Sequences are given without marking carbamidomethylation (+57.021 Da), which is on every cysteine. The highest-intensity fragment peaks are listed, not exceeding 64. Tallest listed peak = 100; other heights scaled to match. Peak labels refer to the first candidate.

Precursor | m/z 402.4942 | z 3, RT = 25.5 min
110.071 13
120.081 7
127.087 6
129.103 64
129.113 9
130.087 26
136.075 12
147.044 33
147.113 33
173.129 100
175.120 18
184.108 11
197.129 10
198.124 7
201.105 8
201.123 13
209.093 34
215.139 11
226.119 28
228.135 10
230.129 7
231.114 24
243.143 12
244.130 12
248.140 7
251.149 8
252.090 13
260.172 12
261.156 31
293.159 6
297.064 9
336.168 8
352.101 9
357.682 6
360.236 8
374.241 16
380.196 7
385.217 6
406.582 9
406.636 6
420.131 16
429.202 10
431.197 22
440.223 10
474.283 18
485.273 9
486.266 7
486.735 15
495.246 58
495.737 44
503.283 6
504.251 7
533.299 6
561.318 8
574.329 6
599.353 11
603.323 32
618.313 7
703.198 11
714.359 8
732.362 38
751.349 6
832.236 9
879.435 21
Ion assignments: 147.113 (y1) | 261.156 (y2) | 374.241 (y3) | 503.283 (y4) | 618.313 (y5) | 243.143 (b2) | 703.198 (b5) | 352.101 (b5^2) | 832.236 (b6) | 129.103 (y1-H2O) | 130.087 (y1-NH3) | 244.130 (y2-NH3) | 485.273 (y4-H2O) | 226.119 (b2-NH3) | 136.075 (Y immonium)
Putative peptide: NKYEDEINK with an iron(III) ion in place of three protons (+52.911 Da); the site is not settled [0.90]
Measured neutral mass: 1204.461 Da

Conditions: The sample was taken from Mus musculus. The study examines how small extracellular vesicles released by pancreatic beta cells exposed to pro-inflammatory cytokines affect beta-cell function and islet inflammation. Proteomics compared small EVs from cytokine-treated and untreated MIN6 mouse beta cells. Conditions of this sample: strain: MIN6; material: small extracellular vesicles from beta cells. The protease here was trypsin. Mass spectrometer Orbitrap Fusion Lumos, fragmentation HCD.